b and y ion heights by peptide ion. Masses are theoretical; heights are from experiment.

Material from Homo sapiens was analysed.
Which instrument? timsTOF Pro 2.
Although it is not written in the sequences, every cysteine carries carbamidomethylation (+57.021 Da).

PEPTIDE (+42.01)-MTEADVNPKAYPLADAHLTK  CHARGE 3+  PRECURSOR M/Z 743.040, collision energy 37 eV
275.106: 45 = b2
361.245: 15 = y3
404.149: 16 = b3
475.186: 44 = b4
483.274: 37 = y9++
498.303: 67 = y4
564.806: 28 = y10++
569.341: 55 = y5
600.325: 100 = y11++
684.367: 13 = y6
689.281: 52 = b6
712.898: 57 = y13++
755.405: 33 = y7
769.920: 24 = y14++
803.324: 38 = b7
819.454: 70 = y15++
868.489: 29 = y8
876.968: 67 = y16++
912.486: 48 = y17++
965.541: 28 = y9
977.007: 35 = y18++
1027.531: 56 = y19++
1099.509: 27 = b10
1128.605: 27 = y10
1199.642: 59 = y11
1262.572: 46 = b11
1424.790: 32 = y13

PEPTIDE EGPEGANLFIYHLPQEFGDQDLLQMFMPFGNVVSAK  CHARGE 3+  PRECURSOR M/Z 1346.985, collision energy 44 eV
305.182: 12 = y3
918.504: 47 = y9
1049.545: 24 = y10
1299.622: 14 = y23++
1327.654: 33 = y12
1328.627: 52 = b12
1356.651: 100 = b24++
1455.712: 36 = y13
1609.752: 11 = b28++

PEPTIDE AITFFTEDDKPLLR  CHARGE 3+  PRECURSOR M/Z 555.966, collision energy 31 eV
288.203: 35 = y2
401.287: 10 = y3
428.748: 42 = y7++
493.269: 45 = y8++
498.340: 66 = y4
543.793: 47 = y9++
617.327: 50 = y10++
626.435: 100 = y5
690.862: 38 = y11++
741.385: 46 = y12++
741.462: 30 = y6
856.489: 49 = y7
985.531: 13 = y8
1086.579: 55 = y9
1233.647: 62 = y10

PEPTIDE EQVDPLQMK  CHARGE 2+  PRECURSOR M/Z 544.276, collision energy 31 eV
258.108: 35 = b2
278.153: 43 = y2
406.212: 78 = y3
519.296: 38 = y4
616.349: 100 = y5
731.376: 40 = y6
830.444: 32 = y7

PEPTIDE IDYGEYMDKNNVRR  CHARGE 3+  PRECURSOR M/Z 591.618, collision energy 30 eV
229.118: 9 = b2
392.182: 25 = b3
393.738: 78 = y6++
516.772: 63 = y8++
598.304: 48 = y9++
662.825: 36 = y10++
691.336: 100 = y11++
772.867: 43 = y12++
786.469: 9 = y6
830.381: 48 = y13++

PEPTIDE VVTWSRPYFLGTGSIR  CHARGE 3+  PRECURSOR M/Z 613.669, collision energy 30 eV
375.235: 48 = y3
432.257: 49 = y4
495.264: 14 = b8++
533.304: 28 = y5
590.326: 92 = y6
633.851: 20 = y11++
677.367: 49 = y12++
703.410: 25 = y7
770.407: 100 = y13++
820.931: 62 = y14++
870.465: 39 = y15++
989.520: 56 = b8
1110.594: 12 = y10
1136.589: 27 = b9

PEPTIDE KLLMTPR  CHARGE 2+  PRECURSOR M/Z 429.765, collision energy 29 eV
272.172: 37 = y2
355.270: 28 = b3
373.219: 42 = y3
504.260: 58 = y4
617.344: 100 = y5
730.428: 66 = y6

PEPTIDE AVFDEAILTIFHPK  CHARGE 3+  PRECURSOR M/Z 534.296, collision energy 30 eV
244.166: 79 = y2
318.181: 18 = b3
433.208: 33 = b4
528.293: 17 = y4
641.377: 33 = y5
742.425: 100 = y6
855.509: 35 = y7
968.593: 74 = y8
1039.630: 32 = y9
1168.672: 15 = y10

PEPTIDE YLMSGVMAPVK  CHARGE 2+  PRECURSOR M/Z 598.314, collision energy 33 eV
343.234: 73 = y3
414.271: 24 = y4
545.312: 75 = y5
782.358: 49 = b7
788.433: 100 = y8
919.474: 100 = y9
1032.558: 22 = y10

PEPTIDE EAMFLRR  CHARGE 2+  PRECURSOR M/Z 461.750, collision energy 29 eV
331.220: 100 = y2
332.127: 84 = b3
444.304: 69 = y3
591.373: 18 = y4
722.413: 51 = y5
748.381: 34 = b6

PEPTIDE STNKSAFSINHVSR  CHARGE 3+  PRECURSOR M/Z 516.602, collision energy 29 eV
262.151: 29 = y2
306.664: 56 = y5++
361.219: 37 = y3
363.206: 23 = y6++
368.685: 21 = b7++
406.722: 19 = y7++
431.225: 27 = b4
480.257: 34 = y8++
498.278: 60 = y4
515.775: 20 = y9++
518.257: 23 = b5
559.291: 19 = y10++
589.294: 43 = b6
612.321: 100 = y5
623.339: 8 = y11++
680.360: 19 = y12++
725.405: 10 = y6
736.362: 18 = b7
812.437: 10 = y7
823.394: 8 = b8
959.506: 18 = y8
1030.543: 28 = y9
1050.521: 30 = b10
1117.575: 33 = y10

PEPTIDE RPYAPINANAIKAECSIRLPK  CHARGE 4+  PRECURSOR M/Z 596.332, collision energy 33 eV
293.161: 41 = b5++
349.703: 17 = b6++
357.250: 16 = y3
417.224: 8 = b3
437.252: 16 = y7++
442.243: 10 = b8++
488.262: 100 = b4
501.774: 24 = y8++
513.351: 10 = y4
534.783: 9 = b10++
537.292: 27 = y9++
585.314: 4 = b5
601.340: 14 = y10++
626.435: 19 = y5
655.372: 20 = b12++
657.882: 17 = y11++
693.400: 15 = y12++
698.398: 23 = b6
713.467: 15 = y6
750.422: 15 = y13++
812.441: 4 = b7
842.962: 10 = y15++
873.497: 11 = y7
997.521: 16 = b9
1002.540: 4 = y8
1013.536: 15 = b18++
1073.577: 17 = y9
1201.672: 8 = y10
1314.756: 4 = y11
1385.793: 15 = y12

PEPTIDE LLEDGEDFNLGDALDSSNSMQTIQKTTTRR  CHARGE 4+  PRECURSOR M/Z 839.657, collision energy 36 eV
471.245: 19 = b4
772.336: 75 = b7
826.431: 100 = y14++
869.947: 94 = y15++
919.404: 25 = b8
927.460: 40 = y16++
1077.034: 42 = y19++
1105.545: 42 = y20++
1389.617: 42 = b13

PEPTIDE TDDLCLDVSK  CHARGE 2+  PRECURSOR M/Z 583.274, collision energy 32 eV
332.109: 56 = b3
333.213: 33 = y3
445.193: 8 = b4
448.240: 100 = y4
561.324: 37 = y5
721.355: 31 = y6
833.335: 8 = b7
834.439: 24 = y7
949.466: 40 = y8
1064.493: 45 = y9